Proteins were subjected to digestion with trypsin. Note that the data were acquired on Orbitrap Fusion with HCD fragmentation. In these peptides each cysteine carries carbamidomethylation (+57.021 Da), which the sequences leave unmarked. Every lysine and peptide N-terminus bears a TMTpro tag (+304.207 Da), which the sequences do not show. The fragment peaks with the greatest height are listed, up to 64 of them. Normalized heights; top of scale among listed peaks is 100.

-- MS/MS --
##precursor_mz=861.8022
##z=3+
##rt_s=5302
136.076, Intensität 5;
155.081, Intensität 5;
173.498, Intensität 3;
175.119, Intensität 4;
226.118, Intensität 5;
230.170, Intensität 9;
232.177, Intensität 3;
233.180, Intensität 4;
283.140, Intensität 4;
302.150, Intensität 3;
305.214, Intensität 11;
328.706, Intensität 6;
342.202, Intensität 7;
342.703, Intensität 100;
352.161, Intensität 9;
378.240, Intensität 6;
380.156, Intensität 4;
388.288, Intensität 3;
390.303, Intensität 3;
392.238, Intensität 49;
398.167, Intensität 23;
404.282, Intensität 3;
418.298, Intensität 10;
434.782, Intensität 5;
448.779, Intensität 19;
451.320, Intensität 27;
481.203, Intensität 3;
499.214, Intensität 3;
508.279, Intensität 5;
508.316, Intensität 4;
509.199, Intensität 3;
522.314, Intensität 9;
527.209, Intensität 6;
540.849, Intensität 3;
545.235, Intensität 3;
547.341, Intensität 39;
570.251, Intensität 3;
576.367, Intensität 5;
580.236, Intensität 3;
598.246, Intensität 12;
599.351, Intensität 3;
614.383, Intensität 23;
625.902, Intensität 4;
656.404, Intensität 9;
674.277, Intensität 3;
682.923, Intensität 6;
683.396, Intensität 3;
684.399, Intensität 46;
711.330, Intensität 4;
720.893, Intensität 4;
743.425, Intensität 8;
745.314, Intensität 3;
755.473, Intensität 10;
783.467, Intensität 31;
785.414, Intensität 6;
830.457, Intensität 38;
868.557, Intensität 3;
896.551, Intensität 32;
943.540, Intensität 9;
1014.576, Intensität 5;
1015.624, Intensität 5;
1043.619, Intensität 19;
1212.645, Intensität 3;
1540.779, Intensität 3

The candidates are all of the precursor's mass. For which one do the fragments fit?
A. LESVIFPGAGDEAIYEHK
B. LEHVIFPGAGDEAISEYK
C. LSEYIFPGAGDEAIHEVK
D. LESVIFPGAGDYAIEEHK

B = LEHVIFPGAGDEAISEYK. For the b and y ions, the match counts are 3 for A, 20 for B, 2 for C and 3 for D.

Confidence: secure, 99%
Peaks accounted for: 136.076: Imm-Y, 155.081: internal PG, 226.118: internal PGA, 283.140: internal PGAG, 302.150: internal FPG, 305.214: tag ion, 342.703: b3++, 390.303: a1, 392.238: b4++, 398.167: internal PGAGD, 418.298: b1, 448.779: b5++, 451.320: y1, 522.314: b6++, 527.209: internal PGAGDE, 547.341: b2, 599.351: b8++, 614.383: y2, 656.404: a3, 684.399: b3, 720.893: b11++, 743.425: y3, 755.473: a4, 783.467: b4, 785.414: b12++, 830.457: y4, 868.557: a5, 896.551: b5, 943.540: y5, 1014.576: y6, 1015.624: a6, 1043.619: b6, 1540.779: y12